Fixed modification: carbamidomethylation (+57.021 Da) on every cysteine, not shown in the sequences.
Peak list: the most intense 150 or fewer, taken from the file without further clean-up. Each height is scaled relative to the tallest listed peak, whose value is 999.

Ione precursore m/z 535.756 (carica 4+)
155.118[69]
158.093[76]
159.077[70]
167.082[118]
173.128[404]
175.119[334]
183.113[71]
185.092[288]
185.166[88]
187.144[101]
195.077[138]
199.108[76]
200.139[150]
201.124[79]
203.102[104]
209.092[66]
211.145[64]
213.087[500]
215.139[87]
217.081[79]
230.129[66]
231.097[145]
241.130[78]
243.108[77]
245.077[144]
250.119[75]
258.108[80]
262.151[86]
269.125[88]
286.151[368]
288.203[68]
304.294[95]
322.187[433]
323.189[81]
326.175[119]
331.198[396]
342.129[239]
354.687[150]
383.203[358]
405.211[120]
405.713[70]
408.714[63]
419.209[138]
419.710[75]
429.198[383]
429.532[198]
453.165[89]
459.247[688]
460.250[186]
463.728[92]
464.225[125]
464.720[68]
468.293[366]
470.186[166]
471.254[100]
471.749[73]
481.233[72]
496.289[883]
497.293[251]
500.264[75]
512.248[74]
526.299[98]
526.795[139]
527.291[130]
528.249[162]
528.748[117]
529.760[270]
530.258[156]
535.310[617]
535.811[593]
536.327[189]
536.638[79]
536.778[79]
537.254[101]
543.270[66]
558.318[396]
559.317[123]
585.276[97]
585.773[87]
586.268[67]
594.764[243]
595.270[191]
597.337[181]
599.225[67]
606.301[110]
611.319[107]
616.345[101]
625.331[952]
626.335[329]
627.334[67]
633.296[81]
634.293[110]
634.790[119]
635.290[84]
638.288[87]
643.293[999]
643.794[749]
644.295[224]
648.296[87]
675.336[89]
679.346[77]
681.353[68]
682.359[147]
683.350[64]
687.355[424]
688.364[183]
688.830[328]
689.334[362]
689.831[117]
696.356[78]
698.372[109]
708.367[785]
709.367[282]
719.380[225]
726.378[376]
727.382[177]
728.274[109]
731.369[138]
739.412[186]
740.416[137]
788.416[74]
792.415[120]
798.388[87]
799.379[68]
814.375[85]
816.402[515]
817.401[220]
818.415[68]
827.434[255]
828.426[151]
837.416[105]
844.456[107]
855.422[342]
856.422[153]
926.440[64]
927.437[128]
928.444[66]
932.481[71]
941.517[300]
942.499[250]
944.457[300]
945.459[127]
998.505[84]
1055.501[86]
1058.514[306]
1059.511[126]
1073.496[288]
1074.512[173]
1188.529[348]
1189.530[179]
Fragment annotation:
ion	m/z
y1 +R	175.119
y2 +F	322.187
y3 +H	459.247
y3++	230.129
y4 +V	558.318
y5 +E	687.355
y6 +E	816.402
y7 +Q	944.457
y8 +E	1073.496
y9 +D	1188.529
y9++	594.764
y10++ +P	643.293
y10+++	429.198
b2 +RE	286.151
b3 +P	383.203
b4 +L	496.289
b5 +E	625.331
b6 +T	726.378
b7 +E	855.422
y1-NH3	158.093
y6-H2O	798.388
y6-NH3	799.379
y7-H2O	926.440
y7-NH3	927.437
y7-H2O++	463.728
y7-NH3++	464.225
y8-H2O++	528.249
y10-H2O++	634.293
b2-NH3	269.125
b6-H2O	708.367
b6-H2O++	354.687
b7-H2O	837.416
b7-H2O++	419.209
a4	468.293
a5	597.337
PD-CO internal	185.092
ET-CO internal	203.102
PL internal	211.145
PD internal	213.087
DE-CO internal	217.081
ET internal	231.097
DE internal	245.077
EQ internal	258.108
EPD internal	342.129
PDEQ internal	470.186
PDEQEE internal	728.274
y2 isotope	323.189
b7-H2O++ isotope	419.710
y10+++ isotope	429.532
y3 isotope	460.250
b4 isotope	497.293
y8-H2O++ isotope	528.748
y4 isotope	559.317
y9++ isotope	595.270
b5 isotope	626.335
b5 2nd isotope	627.334
y10-H2O++ isotope	634.790
y10-H2O++ 2nd isotope	635.290
y10++ isotope	643.794
y10++ 2nd isotope	644.295
y5 isotope	688.364
b6-H2O isotope	709.367
b6 isotope	727.382
y6 isotope	817.401
b7 isotope	856.422
y7-NH3 isotope	928.444
y7 isotope	945.459
y9 isotope	1189.530
Candidate: REPLETEPDEQEEVHFR
Confidence in the match: 0.99
Formula: C91H138N26O34; Calculated monoisotopic mass: 2138.9869 Da; Share of listed intensity explained: 61%; Source protein: Dense granule protein 7 (GRA7, O00933); Position in protein: 85-101; Species: Toxoplasma gondii; Order not shown by the fragments: R1-E2

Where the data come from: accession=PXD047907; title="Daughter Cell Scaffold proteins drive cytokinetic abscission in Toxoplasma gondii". Sample origin: Toxoplasma gondii GT1. Tachyzoite lysates immunoprecipitated with anti-HA (Protein A beads); inputs urea/trypsin digested, IPs digested with iST kit (Trypsin/LysC); nanoLC C18 90 min gradient on Q Exactive HF, DDA top20 HCD. The digesting enzyme was trypsin.